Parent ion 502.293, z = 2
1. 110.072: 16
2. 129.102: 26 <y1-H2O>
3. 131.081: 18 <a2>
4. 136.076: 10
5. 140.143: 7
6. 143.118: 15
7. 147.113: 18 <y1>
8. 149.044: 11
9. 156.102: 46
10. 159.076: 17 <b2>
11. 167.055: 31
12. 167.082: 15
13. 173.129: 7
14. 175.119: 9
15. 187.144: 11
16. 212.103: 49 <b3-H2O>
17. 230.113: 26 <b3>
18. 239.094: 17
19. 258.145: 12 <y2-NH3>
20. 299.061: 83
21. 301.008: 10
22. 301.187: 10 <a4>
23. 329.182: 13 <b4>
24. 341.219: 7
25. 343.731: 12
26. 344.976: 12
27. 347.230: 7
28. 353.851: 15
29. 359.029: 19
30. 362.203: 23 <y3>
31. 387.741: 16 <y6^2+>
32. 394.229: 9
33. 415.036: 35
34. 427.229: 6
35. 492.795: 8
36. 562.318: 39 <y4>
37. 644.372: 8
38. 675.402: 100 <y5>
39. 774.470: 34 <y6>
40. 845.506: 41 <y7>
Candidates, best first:
1. ASAVLK[Lactyl]SQK: 90%
Chemical formula: C43H78N12O15
Intensity explained: 51%
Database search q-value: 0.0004
Residues whose order the peaks leave open: A1-S2, S7-Q8

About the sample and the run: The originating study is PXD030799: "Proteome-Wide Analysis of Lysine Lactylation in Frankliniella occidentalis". The sample analysed here came from Frankliniella sp. BIOUG14947-G11. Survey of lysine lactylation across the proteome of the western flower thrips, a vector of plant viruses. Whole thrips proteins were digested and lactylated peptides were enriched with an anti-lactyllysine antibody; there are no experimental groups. Whole thrips ground in liquid nitrogen, urea lysis, TCA precipitation, trypsin digestion, anti-L-lactyllysine antibody immunoaffinity enrichment; nanoLC reversed-phase C18, 60 min gradient, Orbitrap data-dependent MS/MS (HCD). The sample: material: whole insect; extract: anti-lactyllysine immunoaffinity enrichment. Enzyme used for proteolysis: trypsin. Instrument: Q Exactive HF, HCD.